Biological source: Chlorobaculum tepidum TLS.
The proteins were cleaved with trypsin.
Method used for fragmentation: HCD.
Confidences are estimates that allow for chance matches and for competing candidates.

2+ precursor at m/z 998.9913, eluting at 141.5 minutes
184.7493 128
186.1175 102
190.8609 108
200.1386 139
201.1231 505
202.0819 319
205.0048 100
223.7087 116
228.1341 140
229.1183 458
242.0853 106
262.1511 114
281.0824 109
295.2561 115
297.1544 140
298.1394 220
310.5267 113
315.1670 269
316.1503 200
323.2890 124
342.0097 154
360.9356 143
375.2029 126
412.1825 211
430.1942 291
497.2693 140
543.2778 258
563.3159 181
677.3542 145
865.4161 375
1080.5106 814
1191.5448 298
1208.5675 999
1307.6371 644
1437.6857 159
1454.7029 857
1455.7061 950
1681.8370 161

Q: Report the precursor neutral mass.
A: The value is 1995.968 Da, the product of (m/z − 1.00728) and 2.

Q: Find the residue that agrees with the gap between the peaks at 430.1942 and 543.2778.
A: Subtraction gives 113.0836, which matches the residue mass of leucine or isoleucine (L/I) (113.0841).

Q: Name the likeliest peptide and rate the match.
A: DLSNIFVQSQGMNSLTSR, probability 0.99

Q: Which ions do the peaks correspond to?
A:
200.1386 → int. NI-CO
201.1231 → a2
202.0819 → int. SN
228.1341 → int. NI
229.1183 → b2
262.1511 → y2
297.1544 → int. LSN-H2O
298.1394 → b3-H2O
315.1670 → int. LSN
316.1503 → b3
375.2029 → int. NIF
412.1825 → b4-H2O
430.1942 → b4
543.2778 → b5
563.3159 → y5
677.3542 → y6
865.4161 → y8
1080.5106 → y10
1191.5448 → y11-NH3
1208.5675 → y11
1307.6371 → y12
1437.6857 → y13-NH3
1454.7029 → y13
1455.7061 → y13 iso1
1681.8370 → y15

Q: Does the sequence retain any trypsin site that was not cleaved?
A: The peptide contains none.